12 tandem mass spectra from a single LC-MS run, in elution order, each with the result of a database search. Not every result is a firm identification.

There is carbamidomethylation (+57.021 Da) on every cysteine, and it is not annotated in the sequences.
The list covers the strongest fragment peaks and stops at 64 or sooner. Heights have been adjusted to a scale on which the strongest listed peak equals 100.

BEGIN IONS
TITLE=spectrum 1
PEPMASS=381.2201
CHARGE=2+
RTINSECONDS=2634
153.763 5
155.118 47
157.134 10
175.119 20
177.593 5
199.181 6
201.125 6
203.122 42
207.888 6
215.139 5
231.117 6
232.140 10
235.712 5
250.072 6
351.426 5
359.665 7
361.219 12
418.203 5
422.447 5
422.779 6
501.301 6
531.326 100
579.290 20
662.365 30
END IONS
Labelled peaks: y1 (175.119); y3 (361.219); y5 (531.326); y6 (662.365); b2 (231.117); a2 (203.122)
ID: VMGIVSR
Estimated confidence: 0.98
Calculated monoisotopic mass: 760.4265 Da; Species: Aquifex aeolicus

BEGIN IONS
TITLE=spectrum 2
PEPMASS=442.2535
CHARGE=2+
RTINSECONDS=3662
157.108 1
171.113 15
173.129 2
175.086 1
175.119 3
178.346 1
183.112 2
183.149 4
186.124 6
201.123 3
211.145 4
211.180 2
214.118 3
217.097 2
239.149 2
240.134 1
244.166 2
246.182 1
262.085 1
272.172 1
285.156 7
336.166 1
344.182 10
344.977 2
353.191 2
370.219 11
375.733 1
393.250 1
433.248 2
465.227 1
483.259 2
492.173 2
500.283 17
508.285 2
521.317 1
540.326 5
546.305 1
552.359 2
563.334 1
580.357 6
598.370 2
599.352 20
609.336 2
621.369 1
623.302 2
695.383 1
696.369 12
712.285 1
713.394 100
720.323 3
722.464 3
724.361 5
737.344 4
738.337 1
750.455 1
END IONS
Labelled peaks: y3 (344.182); y4 (500.283); y5 (599.352); y6 (713.394); b2 (171.113); b3 (285.156); b5 (540.326); b7 (750.455); b7^2 (375.733); y4-NH3 (483.259); y6-H2O (695.383); y6-NH3 (696.369); a7 (722.464); prec-H2O^2 (433.248); int PL-CO (183.149); int NV-CO (186.124); int PL (211.145); int NV (214.118); int NVR (370.219)
ID: GINVRPLD
Estimated confidence: 0.99
Calculated monoisotopic mass: 882.4923 Da; Species: Aquifex aeolicus
Another precursor seems to contribute: FNDDFVK, charge 2, m/z 442.71; its peaks: y2 (246.182); y3 (393.250); b4 (492.173); y5 (623.302); y6 (737.344)

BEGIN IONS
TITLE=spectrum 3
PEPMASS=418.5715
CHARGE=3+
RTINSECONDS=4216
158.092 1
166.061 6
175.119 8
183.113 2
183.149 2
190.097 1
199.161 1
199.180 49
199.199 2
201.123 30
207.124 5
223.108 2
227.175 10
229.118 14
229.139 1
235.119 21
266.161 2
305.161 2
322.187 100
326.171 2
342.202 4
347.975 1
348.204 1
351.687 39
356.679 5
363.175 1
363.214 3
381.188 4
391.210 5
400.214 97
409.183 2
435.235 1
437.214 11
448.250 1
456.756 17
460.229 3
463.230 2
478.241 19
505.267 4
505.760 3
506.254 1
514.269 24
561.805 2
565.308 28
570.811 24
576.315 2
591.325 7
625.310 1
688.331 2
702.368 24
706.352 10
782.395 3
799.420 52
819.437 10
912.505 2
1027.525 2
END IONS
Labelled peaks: y1 (175.119); y2 (322.187); y3 (437.214); y4 (565.308); y5 (702.368); y5^2 (351.687); y6 (799.420); y6^2 (400.214); y7 (912.505); y7^2 (456.756); y8 (1027.525); y8^2 (514.269); y9^2 (570.811); b2 (227.175); b3 (342.202); y1-NH3 (158.092); y2-NH3 (305.161); y6-NH3 (782.395); y6-H2O^2 (391.210); y8-H2O^2 (505.267); y8-NH3^2 (505.760); y9-H2O^2 (561.805); a2 (199.180); int LD-CO (201.123); int PH-CO (207.124); int LD (229.118); int PH (235.119); int HK (266.161); int DLP (326.171); int LPH (348.204); int PHK (363.214); int HKD (381.188); int DLPH (463.230); int PHKD (478.241); int PHKDF (625.310)
ID: LLDLPHKDFR
Estimated confidence: 0.99
Calculated monoisotopic mass: 1252.6928 Da; Species: Aquifex aeolicus

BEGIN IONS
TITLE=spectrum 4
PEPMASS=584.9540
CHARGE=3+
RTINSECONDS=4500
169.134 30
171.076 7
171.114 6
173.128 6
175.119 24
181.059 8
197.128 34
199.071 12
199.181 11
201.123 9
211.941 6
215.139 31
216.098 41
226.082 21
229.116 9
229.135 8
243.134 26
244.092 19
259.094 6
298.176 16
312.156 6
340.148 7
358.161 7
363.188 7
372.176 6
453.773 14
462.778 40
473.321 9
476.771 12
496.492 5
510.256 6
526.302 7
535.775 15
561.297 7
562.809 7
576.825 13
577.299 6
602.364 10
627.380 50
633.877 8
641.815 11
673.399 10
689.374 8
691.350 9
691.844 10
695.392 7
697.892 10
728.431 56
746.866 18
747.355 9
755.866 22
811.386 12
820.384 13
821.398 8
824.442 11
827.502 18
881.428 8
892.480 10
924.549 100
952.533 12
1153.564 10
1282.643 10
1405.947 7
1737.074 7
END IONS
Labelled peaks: y3 (363.188); y4 (510.256); y7 (881.428); y10 (1153.564); y10^2 (577.299); y11^2 (641.815); y12^2 (691.350); y13^2 (755.866); y14^2 (820.384); b2 (243.134); b3 (372.176); y13-H2O^2 (746.866); y13-NH3^2 (747.355); y14-H2O^2 (811.386); a2 (215.139)
ID: IEEVESGKEELFSEK
Estimated confidence: 0.99
Calculated monoisotopic mass: 1751.8465 Da; Species: Aquifex aeolicus
Another precursor seems to contribute: EDIEITVKENAVHVR, charge 3, m/z 584.65; its peaks: y1 (175.119); b3 (358.161); y6 (695.392); y7 (824.442); y8 (952.533)

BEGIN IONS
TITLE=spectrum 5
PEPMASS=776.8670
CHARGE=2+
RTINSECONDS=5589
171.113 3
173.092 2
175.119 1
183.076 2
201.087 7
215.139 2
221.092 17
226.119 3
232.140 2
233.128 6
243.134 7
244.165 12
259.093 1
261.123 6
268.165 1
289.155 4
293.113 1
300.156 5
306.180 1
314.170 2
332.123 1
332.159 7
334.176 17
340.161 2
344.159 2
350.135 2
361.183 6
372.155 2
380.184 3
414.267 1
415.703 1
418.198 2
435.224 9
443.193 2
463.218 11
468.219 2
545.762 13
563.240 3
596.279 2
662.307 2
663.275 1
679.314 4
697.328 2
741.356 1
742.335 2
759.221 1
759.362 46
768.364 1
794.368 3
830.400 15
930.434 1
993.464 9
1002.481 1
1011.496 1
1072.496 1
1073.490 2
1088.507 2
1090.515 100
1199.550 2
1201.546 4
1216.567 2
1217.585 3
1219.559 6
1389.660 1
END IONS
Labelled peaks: y1 (175.119); y2 (232.140); y3 (361.183); y5 (563.240); y6 (662.307); y7 (759.362); y7^2 (380.184); y8 (830.400); y8^2 (415.703); y9 (993.464); y10 (1090.515); y10^2 (545.762); y11 (1219.559); y13 (1389.660); b2 (221.092); b3 (334.176); b4 (463.218); b7 (794.368); y3-NH3 (344.159); y7-H2O (741.356); y7-NH3 (742.335); y10-H2O (1072.496); y10-NH3 (1073.490); y11-H2O (1201.546); a3 (306.180); a4 (435.224); int GL (171.113); int LE-CO (215.139); int PY-CO (233.128); int LE (243.134); int PY (261.123); int APV (268.165); int GLE (300.156); int PYA (332.159)
ID: YGLEPYAPVSDEGR
Estimated confidence: 0.99
Calculated monoisotopic mass: 1551.7205 Da; Species: Aquifex aeolicus
Another precursor seems to contribute: EAIPQGGGAQTVQSAEEEEGIPK, charge 3, m/z 775.71; its peaks: b2 (201.087); y2 (244.165); b3 (314.170); y4 (414.267); y8 (930.434); y10 (1088.507); y11 (1216.567)

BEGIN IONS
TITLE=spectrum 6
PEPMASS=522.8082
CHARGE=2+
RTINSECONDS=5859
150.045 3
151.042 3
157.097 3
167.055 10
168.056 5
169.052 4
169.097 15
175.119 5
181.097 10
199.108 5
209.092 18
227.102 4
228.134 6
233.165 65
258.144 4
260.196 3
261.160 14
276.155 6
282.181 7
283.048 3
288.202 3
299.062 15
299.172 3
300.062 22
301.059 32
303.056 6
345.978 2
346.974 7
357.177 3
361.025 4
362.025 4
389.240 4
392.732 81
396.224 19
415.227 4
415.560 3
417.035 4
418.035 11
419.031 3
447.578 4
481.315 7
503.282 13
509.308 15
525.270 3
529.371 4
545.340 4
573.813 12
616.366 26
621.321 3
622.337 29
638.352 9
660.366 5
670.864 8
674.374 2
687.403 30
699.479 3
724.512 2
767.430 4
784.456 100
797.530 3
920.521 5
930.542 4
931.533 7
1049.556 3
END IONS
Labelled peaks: y2 (276.155); y3 (389.240); y4 (503.282); y5 (616.366); y6 (687.403); y7 (784.456); y7^2 (392.732); y8 (931.533); b2 (261.160); y2-H2O (258.144); y7-NH3 (767.430); a2 (233.165); int PA (169.097); int IN (228.134); int PAI (282.181); int AIN (299.172); int NIE (357.177); int PAIN (396.224); int PAINI (509.308); int PAINIE (638.352)
ID: IFPAINIEK
Estimated confidence: 0.99
Calculated monoisotopic mass: 1043.6015 Da; Species: Aquifex aeolicus

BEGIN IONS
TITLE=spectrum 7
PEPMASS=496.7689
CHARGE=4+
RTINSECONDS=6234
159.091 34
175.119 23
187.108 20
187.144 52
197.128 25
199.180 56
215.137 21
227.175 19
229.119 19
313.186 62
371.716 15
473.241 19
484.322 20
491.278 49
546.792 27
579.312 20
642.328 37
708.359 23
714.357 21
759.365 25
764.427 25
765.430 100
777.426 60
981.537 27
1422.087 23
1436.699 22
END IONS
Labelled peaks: y8 (981.537); y8^2 (491.278); b3 (313.186); b14^2 (777.426); y9-H2O^2 (546.792); y12-H2O^2 (714.357)
ID: LAQLIYGDEPPDKIFHK
Estimated confidence: 0.60

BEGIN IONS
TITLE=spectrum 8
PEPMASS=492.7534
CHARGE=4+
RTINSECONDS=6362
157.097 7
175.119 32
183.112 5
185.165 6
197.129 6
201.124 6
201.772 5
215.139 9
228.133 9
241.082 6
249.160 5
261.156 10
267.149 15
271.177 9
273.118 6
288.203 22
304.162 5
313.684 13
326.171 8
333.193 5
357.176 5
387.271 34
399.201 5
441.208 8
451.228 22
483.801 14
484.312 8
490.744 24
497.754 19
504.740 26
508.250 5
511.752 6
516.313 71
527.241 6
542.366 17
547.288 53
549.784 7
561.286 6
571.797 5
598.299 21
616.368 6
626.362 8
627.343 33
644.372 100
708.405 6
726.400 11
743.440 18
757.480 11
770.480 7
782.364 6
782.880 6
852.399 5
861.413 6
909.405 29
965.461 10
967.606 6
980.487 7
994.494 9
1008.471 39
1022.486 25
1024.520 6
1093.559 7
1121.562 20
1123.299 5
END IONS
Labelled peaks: y1 (175.119); y2 (304.162); y3 (451.228); y4 (598.299); b9^2 (571.797); b4-NH3 (516.313)
ID: KYIKPGYEYEVFFER
Estimated confidence: 0.90
Calculated monoisotopic mass: 1966.9829 Da; Species: Aquifex aeolicus

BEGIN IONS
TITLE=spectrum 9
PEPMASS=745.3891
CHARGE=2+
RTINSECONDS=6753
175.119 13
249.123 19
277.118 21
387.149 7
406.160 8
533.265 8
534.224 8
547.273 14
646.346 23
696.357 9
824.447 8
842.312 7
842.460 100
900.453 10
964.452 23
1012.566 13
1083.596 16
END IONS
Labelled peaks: y1 (175.119); y4 (533.265); y5 (646.346); y8 (964.452); y8-CH4SO (900.453)
ID: LGLELGM(ox)NIETQR
Estimated confidence: 0.90
Calculated monoisotopic mass: 1488.7606 Da; Species: Aquifex aeolicus
Another precursor seems to contribute: FEEAGIPVVGDDIK, charge 2, m/z 744.88; its peaks: b2 (277.118); b3 (406.160); y5 (547.273); y8 (842.460); y10 (1012.566)

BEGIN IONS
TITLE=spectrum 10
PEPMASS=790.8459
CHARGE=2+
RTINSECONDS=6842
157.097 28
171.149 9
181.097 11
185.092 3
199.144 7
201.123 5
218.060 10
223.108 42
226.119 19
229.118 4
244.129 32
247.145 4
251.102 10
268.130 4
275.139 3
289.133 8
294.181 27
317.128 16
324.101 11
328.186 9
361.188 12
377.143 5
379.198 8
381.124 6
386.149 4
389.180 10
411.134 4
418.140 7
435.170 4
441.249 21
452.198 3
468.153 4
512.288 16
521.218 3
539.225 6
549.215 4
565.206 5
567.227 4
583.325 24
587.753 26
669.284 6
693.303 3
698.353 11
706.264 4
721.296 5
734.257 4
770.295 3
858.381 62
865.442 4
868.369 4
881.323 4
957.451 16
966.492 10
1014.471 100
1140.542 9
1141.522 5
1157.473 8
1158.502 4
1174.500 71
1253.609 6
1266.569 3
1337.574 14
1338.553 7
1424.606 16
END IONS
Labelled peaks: y2 (294.181); y3 (441.249); y4 (512.288); y5 (583.325); y6 (698.353); y7 (858.381); y8 (957.451); y9 (1014.471); y10 (1174.500); y10^2 (587.753); y11 (1337.574); y11^2 (669.284); y12 (1424.606); b2 (157.097); b3 (244.129); b5 (567.227); y10-NH3 (1157.473); b3-H2O (226.119); b4-H2O (389.180); b5-H2O (549.215); a5 (539.225); int CG (218.060); int SY-CO (223.108); int SY (251.102); int CGV (317.128); int YC (324.101); int YCG (381.124); int SYC (411.134); int CDAA (418.140); int SYCG (468.153)
ID: GVSYCGVCDAAFFK
Estimated confidence: 0.99
Calculated monoisotopic mass: 1579.6799 Da; Species: Aquifex aeolicus

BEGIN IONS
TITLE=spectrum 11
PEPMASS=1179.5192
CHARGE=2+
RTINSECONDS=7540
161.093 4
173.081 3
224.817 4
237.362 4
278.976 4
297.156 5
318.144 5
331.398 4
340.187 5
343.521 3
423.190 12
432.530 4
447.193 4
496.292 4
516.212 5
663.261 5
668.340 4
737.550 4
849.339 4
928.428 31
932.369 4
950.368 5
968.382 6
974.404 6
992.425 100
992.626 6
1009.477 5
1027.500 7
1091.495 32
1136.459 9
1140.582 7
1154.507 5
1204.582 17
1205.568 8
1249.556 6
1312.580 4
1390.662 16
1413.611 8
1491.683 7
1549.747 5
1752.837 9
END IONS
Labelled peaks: y8 (992.425); y9 (1091.495); y10 (1204.582); y11 (1390.662); b4 (423.190); b9 (968.382); y8-CH4SO (928.428); y8-H2O (974.404); y9-CH4SO (1027.500); y10-CH4SO (1140.582); b3-H2O (318.144); b6-H2O (663.261); b8-H2O (849.339); b9-H2O (950.368); b10-H2O (1136.459); b11-H2O (1249.556); a2 (161.093); int WIVP (496.292)
ID: STFSEEEGTWIVPEDEVM(ox)EK
Estimated confidence: 0.90
Calculated monoisotopic mass: 2357.0257 Da; Species: Aquifex aeolicus

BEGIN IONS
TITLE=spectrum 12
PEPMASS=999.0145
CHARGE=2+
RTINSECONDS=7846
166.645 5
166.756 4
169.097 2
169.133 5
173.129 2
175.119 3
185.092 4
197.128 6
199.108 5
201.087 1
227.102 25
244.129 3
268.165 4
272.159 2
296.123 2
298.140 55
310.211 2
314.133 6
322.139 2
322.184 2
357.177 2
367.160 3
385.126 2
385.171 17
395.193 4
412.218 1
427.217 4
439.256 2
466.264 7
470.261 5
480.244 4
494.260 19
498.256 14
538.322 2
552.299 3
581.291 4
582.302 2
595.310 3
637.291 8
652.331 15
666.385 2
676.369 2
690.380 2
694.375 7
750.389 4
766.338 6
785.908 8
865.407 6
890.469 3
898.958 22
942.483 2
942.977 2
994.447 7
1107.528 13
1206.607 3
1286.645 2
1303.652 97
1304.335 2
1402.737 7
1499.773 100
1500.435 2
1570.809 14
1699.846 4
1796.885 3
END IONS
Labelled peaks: y1 (175.119); y2 (322.184); y5 (637.291); y6 (766.338); y7 (865.407); y8 (994.447); y9 (1107.528); y10 (1206.607); y11 (1303.652); y11^2 (652.331); y12 (1402.737); y13 (1499.773); y13^2 (750.389); y14 (1570.809); y14^2 (785.908); y15 (1699.846); y16 (1796.885); y16^2 (898.958); y17^2 (942.483); b4 (427.217); b5 (498.256); b6 (595.310); b7 (694.375); y11-NH3 (1286.645); b5-H2O (480.244); b7-H2O (676.369); a2 (173.129); a5 (470.261); a7 (666.385); int AP (169.097); int PV-CO (169.133); int SP (185.092); int PV (197.128); int PE-CO (199.108); int EA (201.087); int PE (227.102); int APV (268.165); int SPE-H2O (296.123); int PEA (298.140); int PVL (310.211); int SPE (314.133); int SPEA (385.171); int PEAP (395.193); int PVLE (439.256); int PEAPV (494.260); int PVLEV (538.322); y17^2 M+1 (942.977)
ID: ISPEAPVPVLEVEGEEFR
Estimated confidence: 0.99
Calculated monoisotopic mass: 1996.0153 Da; Species: Aquifex aeolicus

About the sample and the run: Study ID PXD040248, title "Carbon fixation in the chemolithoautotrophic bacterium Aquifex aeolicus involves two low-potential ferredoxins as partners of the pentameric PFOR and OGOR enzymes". The sample is from Aquifex aeolicus. The peptides result from digestion with trypsin. MS2 spectra: HCD, acquired on Q Exactive.